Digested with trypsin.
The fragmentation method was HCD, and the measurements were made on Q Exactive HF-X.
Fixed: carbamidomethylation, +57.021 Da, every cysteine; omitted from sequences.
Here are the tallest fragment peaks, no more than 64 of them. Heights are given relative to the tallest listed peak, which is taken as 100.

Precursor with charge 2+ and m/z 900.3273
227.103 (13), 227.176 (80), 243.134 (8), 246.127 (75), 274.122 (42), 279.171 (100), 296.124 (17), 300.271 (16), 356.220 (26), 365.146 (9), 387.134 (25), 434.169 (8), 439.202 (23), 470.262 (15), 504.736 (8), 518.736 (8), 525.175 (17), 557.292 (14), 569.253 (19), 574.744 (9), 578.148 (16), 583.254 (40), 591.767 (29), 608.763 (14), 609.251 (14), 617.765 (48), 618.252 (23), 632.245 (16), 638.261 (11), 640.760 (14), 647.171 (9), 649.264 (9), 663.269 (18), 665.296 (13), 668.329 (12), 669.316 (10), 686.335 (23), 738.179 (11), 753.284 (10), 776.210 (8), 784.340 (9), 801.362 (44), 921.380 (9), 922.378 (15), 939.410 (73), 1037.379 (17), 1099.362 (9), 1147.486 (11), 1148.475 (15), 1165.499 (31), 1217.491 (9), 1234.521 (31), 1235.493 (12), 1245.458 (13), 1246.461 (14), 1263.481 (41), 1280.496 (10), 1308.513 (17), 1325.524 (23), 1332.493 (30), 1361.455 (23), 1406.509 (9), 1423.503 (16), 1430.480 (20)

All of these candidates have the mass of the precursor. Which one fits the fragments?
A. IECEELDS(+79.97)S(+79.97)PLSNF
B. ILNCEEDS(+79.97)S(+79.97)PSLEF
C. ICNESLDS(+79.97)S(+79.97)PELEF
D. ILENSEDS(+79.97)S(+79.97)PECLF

It's D: ILENSEDS(+79.97)S(+79.97)PECLF.

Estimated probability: 99%
Assigned peaks: 227.176 is b2, 279.171 is y2, 356.220 is b3, 387.134 is int(PEC), 439.202 is y3, 470.262 is b4, 557.292 is b5, 665.296 is y5, 668.329 is b6-H2O, 669.316 is b6-NH3, 686.335 is b6, 784.340 is b7-NH3, 801.362 is b7, 1037.379 is b9-H3PO4, 1263.481 is b11-H3PO4, 1361.455 is b11, 1423.503 is b12-H3PO4